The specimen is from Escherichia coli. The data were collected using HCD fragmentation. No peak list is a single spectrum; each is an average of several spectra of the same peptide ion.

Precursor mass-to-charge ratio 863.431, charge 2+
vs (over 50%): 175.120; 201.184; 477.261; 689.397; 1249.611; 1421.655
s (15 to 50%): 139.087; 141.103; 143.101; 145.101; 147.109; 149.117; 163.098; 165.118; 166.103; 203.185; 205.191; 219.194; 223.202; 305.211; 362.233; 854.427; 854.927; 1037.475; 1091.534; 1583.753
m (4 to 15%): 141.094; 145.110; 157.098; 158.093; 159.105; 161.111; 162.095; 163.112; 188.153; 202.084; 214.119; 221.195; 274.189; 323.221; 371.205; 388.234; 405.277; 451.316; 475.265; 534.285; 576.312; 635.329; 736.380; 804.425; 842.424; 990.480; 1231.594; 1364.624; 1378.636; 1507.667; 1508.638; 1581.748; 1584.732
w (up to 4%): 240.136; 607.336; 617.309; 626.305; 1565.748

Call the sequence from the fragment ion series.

The precursor ion (m/z 863.431, charge 2+) has a neutral mass of 1724.847 Da.

y-ion series, C-terminus onward, starting at 19.018 (water plus a proton):
y1 175.120: +156.102 = R
y2 274.189: +99.069 = V
y3 388.234: +114.045 = N
y4 475.265: +87.031 = S
y5 576.312: +101.047 = T
y6 689.397: +113.085 = L/I
y7 804.425: +115.028 = D
y9 990.480: +186.055 = a gap that could be A + D, or E + G
y10 1091.534: +101.054 = T
y12 1249.611: +158.077 = a gap that could be A + S, or G + T
y13 1364.624: +115.013 = D
What remains between the final y ion and the whole peptide (MH+)? 361.23 = G with the terminal +304.21

The b series is read from the N-terminus and starts from a proton (1.007):
b1 362.233: +361.226 = G with the terminal +304.21
b2 477.261: +115.028 = D
b3 534.285: +57.024 = G
b4 635.329: +101.044 = T
b5 736.380: +101.051 = T
b 1037.475: +301.095 = a gap that could be D + W

Result: [iTRAQ8plex]-GDGTT[186.055 Da]DLTSNVR, incomplete where a mass is shown. Each L may be isoleucine.

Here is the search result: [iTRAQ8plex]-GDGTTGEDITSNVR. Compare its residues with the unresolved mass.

186.055 Da is GE, whose residues add up to 186.064.
Total: 1724.848 Da calculated, 1724.847 Da from the precursor.

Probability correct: 99%
Peak annotations:
| m/z | ion |
|---|---|
| 175.12 | y1 |
| 274.19 | y2 |
| 388.23 | y3 |
| 475.27 | y4 |
| 576.31 | y5 |
| 689.40 | y6 |
| 804.43 | y7 |
| 990.48 | y9 |
| 1091.53 | y10 |
| 1249.61 | y12 |
| 1364.62 | y13 |
| 362.23 | b1 |
| 477.26 | b2 |
| 534.29 | b3 |
| 635.33 | b4 |
| 736.38 | b5 |
| 1037.48 | b8 |
| 158.09 | y1-NH3 |
| 371.21 | y3-NH3 |
| 1231.59 | y12-H2O |
| 607.34 | a4 |
| 854.43 | precursor-H2O²⁺ |
| 854.93 | precursor-NH3²⁺ |
| 202.08 | int. SN |
| 214.12 | int. NV |
| 305.21 | intact tag |